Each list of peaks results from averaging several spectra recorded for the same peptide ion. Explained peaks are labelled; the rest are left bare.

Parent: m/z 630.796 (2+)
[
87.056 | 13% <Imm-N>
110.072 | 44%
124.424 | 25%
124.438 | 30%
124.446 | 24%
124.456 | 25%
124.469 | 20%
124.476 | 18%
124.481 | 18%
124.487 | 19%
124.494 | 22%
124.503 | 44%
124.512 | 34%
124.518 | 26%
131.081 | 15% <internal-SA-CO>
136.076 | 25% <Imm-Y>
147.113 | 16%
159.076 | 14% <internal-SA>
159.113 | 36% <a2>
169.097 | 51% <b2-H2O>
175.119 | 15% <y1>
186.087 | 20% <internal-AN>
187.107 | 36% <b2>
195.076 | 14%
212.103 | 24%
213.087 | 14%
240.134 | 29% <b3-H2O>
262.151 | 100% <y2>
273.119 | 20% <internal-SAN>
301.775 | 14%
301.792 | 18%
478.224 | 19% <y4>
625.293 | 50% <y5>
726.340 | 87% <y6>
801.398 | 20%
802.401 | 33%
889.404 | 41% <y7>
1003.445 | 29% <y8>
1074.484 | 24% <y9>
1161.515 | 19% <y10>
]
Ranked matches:
* VSANYTFTDSR | 99%
Modifications: none
Theoretical neutral mass: 1259.5782 Da
Explained intensity: 56%
Backbone bonds with an ion: 9 of 10
Order not shown by the fragments: T8-D9

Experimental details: The sample is from Escherichia coli. Fragmentation mode: HCD.